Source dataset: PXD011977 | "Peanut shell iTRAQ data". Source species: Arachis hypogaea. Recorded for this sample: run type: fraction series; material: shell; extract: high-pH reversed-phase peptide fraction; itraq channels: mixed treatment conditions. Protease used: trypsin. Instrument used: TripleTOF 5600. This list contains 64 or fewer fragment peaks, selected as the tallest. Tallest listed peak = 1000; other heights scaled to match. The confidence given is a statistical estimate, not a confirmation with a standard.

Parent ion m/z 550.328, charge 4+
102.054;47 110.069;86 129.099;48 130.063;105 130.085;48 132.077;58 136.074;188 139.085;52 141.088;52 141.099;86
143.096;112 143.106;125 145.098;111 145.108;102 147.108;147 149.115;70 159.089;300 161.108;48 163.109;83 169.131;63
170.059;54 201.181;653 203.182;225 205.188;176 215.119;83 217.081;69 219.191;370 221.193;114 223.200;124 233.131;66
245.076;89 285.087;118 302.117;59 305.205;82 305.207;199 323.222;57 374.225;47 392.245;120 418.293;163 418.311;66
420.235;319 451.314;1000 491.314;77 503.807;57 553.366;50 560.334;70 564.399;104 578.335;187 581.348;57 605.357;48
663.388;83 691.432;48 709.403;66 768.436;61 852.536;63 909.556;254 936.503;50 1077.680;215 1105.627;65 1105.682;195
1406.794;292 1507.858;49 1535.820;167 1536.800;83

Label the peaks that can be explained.
ion	m/z
y1 +K[iTRAQ8plex]	451.31
b1 +[iTRAQ8plex]-D	420.24
b2 +K[iTRAQ8plex]	852.54
b3 +G	909.56
b4^2+ +P	503.81
b5 +V	1105.68
b7 +WD	1406.79
b8 +E	1535.82
a1	392.25
a5	1077.68
imm. E	102.05
imm. W	159.09

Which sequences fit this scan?
[iTRAQ8plex]-DK[iTRAQ8plex]GPVWDEIVK[iTRAQ8plex]
Match confidence: 0.99
Alternative assignments: none found

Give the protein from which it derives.
PRISE-like Rossmann-fold domain-containing protein (Ahy_A05g022481, A0A445D0U4), residues 350 to 360.

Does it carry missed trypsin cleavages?
1, located after K2.